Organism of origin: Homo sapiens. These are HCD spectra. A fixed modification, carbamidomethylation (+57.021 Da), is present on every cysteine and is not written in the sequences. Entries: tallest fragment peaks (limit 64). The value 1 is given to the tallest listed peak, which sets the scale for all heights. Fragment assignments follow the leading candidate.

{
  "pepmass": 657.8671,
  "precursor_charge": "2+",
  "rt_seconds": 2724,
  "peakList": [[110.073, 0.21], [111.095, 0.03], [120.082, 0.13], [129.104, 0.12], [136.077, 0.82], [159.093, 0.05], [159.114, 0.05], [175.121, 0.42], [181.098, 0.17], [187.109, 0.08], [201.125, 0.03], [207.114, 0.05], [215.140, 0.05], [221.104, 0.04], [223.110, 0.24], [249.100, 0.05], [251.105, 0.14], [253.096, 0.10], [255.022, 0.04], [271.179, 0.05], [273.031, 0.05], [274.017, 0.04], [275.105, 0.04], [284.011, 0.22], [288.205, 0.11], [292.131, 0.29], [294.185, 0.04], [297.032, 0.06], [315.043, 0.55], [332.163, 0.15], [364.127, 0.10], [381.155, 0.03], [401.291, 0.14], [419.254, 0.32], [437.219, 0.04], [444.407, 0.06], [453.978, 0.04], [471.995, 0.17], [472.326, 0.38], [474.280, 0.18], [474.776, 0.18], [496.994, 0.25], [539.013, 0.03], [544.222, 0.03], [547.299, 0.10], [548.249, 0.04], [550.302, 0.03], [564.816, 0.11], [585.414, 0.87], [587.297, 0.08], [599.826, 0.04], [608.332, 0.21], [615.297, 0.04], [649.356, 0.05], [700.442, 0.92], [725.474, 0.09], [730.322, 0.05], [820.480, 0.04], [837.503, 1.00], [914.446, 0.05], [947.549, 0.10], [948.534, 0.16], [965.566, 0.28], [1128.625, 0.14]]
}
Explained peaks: imm H at 110.07; imm Y at 136.08; a2 at 159.11; y1 at 175.12; b2 at 187.11; internal-SY-CO at 223.11; internal-SY at 251.11; internal-HD at 253.10; y2-NH3 at 271.18; y2 at 288.21; internal-YQ at 292.13; b3-H2O at 332.16; internal-QHD at 381.16; y3 at 401.29; y7^2 at 419.25; internal-HDLA at 437.22; y4 at 472.33; y8-H2O^2 at 474.28; y8-NH3^2 at 474.78; internal-YQHD at 544.22; y9^2 at 564.82; y5 at 585.41; a5 at 587.30; y10-NH3^2 at 599.83; y10^2 at 608.33; b5 at 615.30; precursor-NH3^2 at 649.36; y6 at 700.44; b6 at 730.32; y7-NH3 at 820.48; y7 at 837.50; b8 at 914.45; y8-H2O at 947.55; y8-NH3 at 948.53; y8 at 965.57; y9 at 1128.63
Best hit: VSYQHDLALLR
Posterior probability: 0.99
Mods: none | Formula: C59H95N17O17 | Precursor mass error: +8.0 ppm | Matched intensity: 75% | Cleavages seen: 10 of 10 | Protein match: Coagulation factor XII (F12, P00748) | Species: Homo sapiens